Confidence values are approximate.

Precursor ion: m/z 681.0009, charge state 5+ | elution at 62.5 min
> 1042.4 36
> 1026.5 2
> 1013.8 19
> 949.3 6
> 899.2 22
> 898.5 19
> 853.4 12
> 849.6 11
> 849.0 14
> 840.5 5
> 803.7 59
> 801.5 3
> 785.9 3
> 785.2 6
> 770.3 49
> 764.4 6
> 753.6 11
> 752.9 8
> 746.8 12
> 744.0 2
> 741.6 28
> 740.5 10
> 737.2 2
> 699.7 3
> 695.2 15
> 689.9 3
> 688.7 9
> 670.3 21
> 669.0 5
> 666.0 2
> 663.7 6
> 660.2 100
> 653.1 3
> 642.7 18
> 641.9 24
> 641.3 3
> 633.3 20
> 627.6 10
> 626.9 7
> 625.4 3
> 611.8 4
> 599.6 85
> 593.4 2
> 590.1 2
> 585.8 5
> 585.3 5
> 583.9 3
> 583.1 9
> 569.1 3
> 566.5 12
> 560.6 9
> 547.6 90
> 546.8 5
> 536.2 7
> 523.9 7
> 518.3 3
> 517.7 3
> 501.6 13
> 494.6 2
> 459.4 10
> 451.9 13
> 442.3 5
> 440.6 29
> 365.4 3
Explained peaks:
b7(2+): 501.6
y4(2+): 547.6
y5(2+): 583.1
b10(2+): 641.9
y7(2+): 660.2
y8(2+): 688.7
b12(2+): 741.6
b13(2+): 785.2
y10(2+): 803.7
b14(2+): 849.0
b15(2+): 898.5
b17(2+): 1013.8
b18(2+): 1042.4
Possible identities:
* (+304.21)-SPRPTSAPAIAQSQVTEGPGAPIK(+304.21)K(+304.21), probability 0.99
Elemental formula: C132[13C]21H257N35[15N]6O44
Precursor mass error: +0.6 ppm
Matched intensity: 46%
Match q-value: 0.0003
Observed mass: 3399.968 Da

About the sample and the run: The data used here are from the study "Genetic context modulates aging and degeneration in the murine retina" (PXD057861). Material from Mus musculus was analysed. Experimental condition: material: retina; mixed conditions: nine mouse strains at 4, 12 and 18 months, both sexes, plus pooled carrier channel. Cleavage enzyme: trypsin. Mass spectrometer: Orbitrap Eclipse. Fragmentation method: CID. MS2 resolution: low (0.5 m/z tolerance).